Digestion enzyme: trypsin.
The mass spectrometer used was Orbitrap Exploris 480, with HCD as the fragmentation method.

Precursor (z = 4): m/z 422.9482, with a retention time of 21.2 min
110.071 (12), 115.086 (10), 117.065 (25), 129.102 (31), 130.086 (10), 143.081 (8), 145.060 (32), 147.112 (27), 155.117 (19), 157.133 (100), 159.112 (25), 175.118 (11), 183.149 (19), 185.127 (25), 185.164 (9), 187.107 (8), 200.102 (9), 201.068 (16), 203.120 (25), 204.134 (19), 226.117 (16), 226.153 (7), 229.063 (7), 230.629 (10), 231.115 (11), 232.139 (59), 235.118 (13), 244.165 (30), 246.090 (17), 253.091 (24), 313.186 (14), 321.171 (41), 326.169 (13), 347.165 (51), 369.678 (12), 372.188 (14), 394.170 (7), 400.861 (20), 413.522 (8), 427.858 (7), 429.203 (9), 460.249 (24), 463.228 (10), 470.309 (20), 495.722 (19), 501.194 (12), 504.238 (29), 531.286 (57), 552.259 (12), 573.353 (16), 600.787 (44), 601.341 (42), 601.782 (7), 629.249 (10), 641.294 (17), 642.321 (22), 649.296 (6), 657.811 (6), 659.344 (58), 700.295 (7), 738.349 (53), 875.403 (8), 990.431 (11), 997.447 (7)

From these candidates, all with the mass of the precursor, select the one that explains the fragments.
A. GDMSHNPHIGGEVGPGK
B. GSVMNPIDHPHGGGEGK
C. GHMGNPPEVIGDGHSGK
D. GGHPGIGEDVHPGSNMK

The answer is B. Matched b and y ions by option: 2 for A, 14 for B, 2 for C and 2 for D.

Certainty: very high
Assignments:
y(1)+ +K 147.112
y(2)+ +G 204.134
y(6)+ 504.238
y(7)+ +H 641.294
y(8)+ +P 738.349
y(8)++ 369.678
y(9)+ +H 875.403
y(10)+ +D 990.431
y(10)++ 495.722
y(11)++ +I 552.259
y(12)++ +P 600.787
y(12)+++ 400.861
y(13)++ +N 657.811
b(2)+ +GS 145.060
y(1)-H2O+ 129.102
y(1)-NH3+ 130.086
y(2)-NH3+ 187.107
y(4)-H2O+ 372.188
y(5)-H2O+ 429.203
y(13)-NH3++ 649.296
b(3)-H2O+ 226.117
a(2)+ 117.065
int PID 326.169
int PIDH 463.228
H immonium 110.071